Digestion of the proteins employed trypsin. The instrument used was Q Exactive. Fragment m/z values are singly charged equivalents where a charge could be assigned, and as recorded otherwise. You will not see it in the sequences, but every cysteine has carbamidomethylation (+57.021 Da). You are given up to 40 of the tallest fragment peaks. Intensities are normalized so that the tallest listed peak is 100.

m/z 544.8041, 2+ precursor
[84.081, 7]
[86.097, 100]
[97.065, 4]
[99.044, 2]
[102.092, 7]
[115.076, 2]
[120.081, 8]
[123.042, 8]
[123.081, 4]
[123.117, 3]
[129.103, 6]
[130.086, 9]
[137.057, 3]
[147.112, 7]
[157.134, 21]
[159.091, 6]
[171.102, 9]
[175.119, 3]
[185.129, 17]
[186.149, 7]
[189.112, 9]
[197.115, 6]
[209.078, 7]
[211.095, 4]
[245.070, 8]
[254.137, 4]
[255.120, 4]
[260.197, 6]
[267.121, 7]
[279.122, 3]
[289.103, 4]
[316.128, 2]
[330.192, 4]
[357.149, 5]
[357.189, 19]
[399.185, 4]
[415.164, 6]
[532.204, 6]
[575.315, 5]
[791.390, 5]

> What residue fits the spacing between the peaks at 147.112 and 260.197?
For a gap of 113.085, the match is leucine or isoleucine (L/I), with residue mass 113.084.

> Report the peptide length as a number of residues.
Number of residues: 9.

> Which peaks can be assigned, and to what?
y1 +K 147.112
y2 +I 260.197
y4 +WE 575.315
y6 +TD 791.390
b2 +IA 185.129
y1-H2O 129.103
y1-NH3 130.086
a2 157.134
internal-WE 316.128
internal-TDWE 532.204
imm. K-NH3 84.081
imm. L/I 86.097
imm. W 159.091

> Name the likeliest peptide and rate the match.
1. IAITDWEIK, 0.99

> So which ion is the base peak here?
That peak, m/z 86.097, is imm. L/I: the immonium ion of leucine or isoleucine.

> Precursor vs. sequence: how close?
Computed m/z 544.8030, giving +2.1 ppm error.

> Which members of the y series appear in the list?
y1, y2, y4 and y6.